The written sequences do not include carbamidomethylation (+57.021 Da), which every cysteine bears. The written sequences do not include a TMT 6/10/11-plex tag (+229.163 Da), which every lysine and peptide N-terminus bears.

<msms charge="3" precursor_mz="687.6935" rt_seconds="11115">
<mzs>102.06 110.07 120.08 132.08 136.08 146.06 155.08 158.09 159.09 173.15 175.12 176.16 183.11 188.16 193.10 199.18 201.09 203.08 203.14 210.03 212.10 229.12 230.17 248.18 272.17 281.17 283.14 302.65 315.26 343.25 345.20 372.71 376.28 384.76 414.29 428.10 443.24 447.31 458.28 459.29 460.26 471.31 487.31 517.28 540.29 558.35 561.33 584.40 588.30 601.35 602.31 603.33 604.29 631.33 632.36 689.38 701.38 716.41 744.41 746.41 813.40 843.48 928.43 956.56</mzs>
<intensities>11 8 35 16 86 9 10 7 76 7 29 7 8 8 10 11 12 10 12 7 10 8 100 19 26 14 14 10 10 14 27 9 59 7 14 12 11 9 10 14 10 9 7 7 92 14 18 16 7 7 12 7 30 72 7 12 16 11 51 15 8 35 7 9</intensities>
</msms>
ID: TEGNLVILDSWPGQM[Oxidation]R 99%
Chemical formula: C87[13C]4H146N23[15N]O28S
Theoretical neutral mass: 2060.0564 Da
Precursor error: +1.1 ppm
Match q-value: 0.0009
Order not shown by the fragments: T1-E2, L8-W11, P12-M15
Interpreted peaks: 230.17 (cleaved tag), 540.29 (y5-CH4SO), 159.09 (imm(W)), 631.33 (b4), 744.41 (b5), 843.48 (b6), 604.29 (y5), 175.12 (y1), 283.14 (int PGQ), 716.41 (a5), 443.24 (y4-CH4SO), 102.06 (imm(E)), 460.26 (b2), 302.65 (y5++), 956.56 (b7), 813.40 (y7-CH4SO), 158.09 (y1-NH3), 517.28 (b3), 928.43 (y8-CH4SO), 603.33 (a4)

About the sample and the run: The sample was digested using trypsin. Instrument used: Q Exactive HF. Fragmentation used: HCD.